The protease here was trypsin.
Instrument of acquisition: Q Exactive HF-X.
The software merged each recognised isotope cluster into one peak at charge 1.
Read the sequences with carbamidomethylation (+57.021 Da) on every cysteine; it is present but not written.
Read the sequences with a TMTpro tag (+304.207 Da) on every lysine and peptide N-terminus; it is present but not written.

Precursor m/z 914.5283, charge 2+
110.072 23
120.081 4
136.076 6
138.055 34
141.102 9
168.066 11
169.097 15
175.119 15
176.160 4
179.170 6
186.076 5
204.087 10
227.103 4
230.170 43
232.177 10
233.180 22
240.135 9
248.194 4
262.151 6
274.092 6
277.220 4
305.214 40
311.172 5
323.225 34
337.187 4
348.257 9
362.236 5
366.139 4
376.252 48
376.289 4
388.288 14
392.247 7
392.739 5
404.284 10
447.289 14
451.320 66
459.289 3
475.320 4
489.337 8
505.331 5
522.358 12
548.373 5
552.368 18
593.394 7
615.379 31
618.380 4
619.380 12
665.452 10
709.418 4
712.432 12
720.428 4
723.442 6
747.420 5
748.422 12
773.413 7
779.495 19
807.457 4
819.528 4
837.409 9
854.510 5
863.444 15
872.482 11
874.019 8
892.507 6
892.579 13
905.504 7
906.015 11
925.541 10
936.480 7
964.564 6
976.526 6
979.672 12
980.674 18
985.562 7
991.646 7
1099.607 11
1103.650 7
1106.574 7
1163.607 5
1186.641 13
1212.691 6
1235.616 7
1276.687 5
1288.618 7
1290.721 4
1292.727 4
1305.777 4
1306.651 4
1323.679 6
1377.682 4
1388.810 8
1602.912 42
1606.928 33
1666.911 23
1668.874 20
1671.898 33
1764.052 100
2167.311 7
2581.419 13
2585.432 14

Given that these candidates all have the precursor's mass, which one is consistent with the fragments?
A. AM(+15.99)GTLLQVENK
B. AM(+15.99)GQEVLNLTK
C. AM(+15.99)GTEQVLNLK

Choose B, AM(+15.99)GQEVLNLTK.

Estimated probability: 0.99
Assignments: y1 +K 451.320, y2 +T 552.368, y3 +L 665.452, y4 +N 779.495, y5 +L 892.579, y6 +V 991.646, y9 +GQE 1305.777, b1 +A 376.252, b5 837.409, b6 +V 936.480, b8 +LN 1163.607, b9 +L 1276.687, y10-CH4SO 1388.810, b2-CH4SO 459.289, b5-CH4SO 773.413, b6-CH4SO 872.482, b7-CH4SO 985.562, b8-CH4SO 1099.607, b9-CH4SO 1212.691, a1 348.257, parent-NH3²⁺ 906.015, intact tag 305.214